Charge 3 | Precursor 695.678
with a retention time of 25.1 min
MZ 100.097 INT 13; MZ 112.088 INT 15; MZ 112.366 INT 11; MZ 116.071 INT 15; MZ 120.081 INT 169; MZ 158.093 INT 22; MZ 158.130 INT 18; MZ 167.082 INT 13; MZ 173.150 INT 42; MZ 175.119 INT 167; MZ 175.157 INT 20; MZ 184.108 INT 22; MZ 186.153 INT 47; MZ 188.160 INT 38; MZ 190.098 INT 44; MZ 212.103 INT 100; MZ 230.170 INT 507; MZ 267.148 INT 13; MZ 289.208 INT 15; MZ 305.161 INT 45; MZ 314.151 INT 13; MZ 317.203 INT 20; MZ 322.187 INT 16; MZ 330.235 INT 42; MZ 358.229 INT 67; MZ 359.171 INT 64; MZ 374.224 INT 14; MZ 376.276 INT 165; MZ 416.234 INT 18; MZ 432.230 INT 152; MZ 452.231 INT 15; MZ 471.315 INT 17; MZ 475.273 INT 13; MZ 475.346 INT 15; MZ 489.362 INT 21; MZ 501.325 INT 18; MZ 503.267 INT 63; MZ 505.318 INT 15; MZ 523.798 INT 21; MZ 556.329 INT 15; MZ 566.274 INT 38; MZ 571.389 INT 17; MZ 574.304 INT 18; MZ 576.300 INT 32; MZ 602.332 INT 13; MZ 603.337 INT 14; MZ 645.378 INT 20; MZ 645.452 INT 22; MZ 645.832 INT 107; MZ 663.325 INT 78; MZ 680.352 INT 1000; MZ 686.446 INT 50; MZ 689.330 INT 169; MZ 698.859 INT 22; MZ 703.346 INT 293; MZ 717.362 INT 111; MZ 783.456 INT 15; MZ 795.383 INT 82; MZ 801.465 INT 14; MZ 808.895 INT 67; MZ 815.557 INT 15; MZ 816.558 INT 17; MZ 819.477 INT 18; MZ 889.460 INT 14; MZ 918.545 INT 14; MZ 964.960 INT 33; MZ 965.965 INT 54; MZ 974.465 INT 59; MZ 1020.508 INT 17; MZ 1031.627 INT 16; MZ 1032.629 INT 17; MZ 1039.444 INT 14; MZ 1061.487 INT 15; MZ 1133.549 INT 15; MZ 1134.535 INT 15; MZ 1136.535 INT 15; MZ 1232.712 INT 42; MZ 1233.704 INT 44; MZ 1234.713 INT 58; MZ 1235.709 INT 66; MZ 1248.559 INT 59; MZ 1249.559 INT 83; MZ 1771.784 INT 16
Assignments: {"175.119": "y1 +R", "322.187": "y2 +F", "680.352": "y5 +PNF", "795.383": "y6 +D", "1039.444": "y8 +ED", "698.859": "y9^2+ +K(tmt)", "317.203": "b1 +(tmt)-S", "432.230": "b2 +D", "503.267": "b3 +A", "574.304": "b4 +A", "689.330": "b5 +D", "523.798": "b6^2+ +K(tmt)", "645.832": "b8^2+ +ED", "703.346": "b9^2+ +D", "808.895": "b11^2+ +PN", "158.093": "y1-NH3", "305.161": "y2-NH3", "452.231": "y3-NH3", "566.274": "y4-NH3", "663.325": "y5-NH3", "289.208": "a1", "475.273": "a3", "184.108": "internal PN-CO", "212.103": "internal PN", "359.171": "internal PNF", "602.332": "internal DK(tmt)E", "717.362": "internal DK(tmt)ED", "112.088": "imm. R-NH3", "120.081": "imm. F", "230.170": "cleaved tag"}
Best hit: (tmt)-SDAADK(tmt)EDDPNFFR - almost certain, 99%
Modifications: a TMT 6/10/11-plex tag on the N-terminus and a TMT 6/10/11-plex tag on K6 | Explained intensity: 69% | Bond coverage: 11 of 13 | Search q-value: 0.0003 | Measured neutral mass: 2084.012 Da | Peptide ends: one end was not made by the enzyme | Order not fixed by the main ion series: E7-D8, P10-N11

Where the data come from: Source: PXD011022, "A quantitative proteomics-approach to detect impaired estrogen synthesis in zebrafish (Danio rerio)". The material is from Danio rerio. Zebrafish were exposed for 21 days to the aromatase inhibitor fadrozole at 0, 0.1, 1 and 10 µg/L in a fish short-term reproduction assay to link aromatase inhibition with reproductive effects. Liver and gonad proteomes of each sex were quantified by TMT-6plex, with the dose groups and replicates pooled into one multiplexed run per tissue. Conditions of this sample: material: testis; time: 21 days exposure. Peptides were produced with trypsin as the protease. Data acquired on Q Exactive.